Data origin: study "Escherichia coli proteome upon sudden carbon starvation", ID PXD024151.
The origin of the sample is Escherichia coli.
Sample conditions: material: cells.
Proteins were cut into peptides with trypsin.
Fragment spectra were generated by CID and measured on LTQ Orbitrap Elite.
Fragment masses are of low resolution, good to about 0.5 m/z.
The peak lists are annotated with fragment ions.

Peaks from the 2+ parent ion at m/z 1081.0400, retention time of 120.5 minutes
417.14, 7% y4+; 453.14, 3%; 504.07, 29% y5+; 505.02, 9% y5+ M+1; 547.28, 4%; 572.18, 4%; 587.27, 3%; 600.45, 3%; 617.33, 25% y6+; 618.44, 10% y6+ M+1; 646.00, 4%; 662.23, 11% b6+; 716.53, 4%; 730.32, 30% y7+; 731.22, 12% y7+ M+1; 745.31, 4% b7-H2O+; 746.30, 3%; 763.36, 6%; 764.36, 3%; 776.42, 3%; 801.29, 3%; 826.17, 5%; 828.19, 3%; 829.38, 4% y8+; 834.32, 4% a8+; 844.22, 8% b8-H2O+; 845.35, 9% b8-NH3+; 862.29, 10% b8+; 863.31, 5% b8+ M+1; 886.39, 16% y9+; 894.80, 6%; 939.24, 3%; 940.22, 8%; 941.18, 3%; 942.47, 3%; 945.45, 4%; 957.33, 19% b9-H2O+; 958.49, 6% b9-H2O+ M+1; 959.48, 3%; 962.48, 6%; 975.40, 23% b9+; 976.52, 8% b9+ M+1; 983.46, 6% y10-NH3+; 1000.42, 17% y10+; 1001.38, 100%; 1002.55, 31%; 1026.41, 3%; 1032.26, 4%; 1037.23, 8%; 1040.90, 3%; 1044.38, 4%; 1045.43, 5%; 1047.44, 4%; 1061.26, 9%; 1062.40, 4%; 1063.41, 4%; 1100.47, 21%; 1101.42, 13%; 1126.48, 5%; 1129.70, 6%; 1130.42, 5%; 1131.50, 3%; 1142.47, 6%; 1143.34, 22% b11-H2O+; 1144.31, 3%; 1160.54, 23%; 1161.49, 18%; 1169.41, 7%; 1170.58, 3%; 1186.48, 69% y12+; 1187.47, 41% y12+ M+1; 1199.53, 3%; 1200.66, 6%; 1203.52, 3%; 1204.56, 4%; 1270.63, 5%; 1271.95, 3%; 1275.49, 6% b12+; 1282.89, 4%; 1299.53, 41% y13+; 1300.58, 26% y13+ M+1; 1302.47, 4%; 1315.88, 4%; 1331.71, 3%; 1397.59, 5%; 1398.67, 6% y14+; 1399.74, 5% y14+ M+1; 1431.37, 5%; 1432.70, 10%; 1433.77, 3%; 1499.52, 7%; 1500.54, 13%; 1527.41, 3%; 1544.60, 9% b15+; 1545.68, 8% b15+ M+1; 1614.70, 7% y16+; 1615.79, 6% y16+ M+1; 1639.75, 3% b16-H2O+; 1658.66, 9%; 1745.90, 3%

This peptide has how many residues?
Peptide length = 21 residues.

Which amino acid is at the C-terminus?
Arginine, R.

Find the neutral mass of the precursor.
2160.065 Da, where the mass equals 2 times (m/z − 1.00728).

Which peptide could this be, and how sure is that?
M[Oxidation]DNGLDTVIGENGVLLSGGQR
Confidence: firm

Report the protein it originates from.
ATP-dependent lipid A-core flippase (msbA, P60753), residues 466 to 486.

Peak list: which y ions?
y4, y5, y6, y7, y8, y9, y10, y12, y13, y14 and y16.

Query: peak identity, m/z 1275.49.
That's b12+ at m/z 1275.49, in other words the first 12 residues (MDNGLDTVIGEN), charge 1+.

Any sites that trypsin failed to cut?
There are none.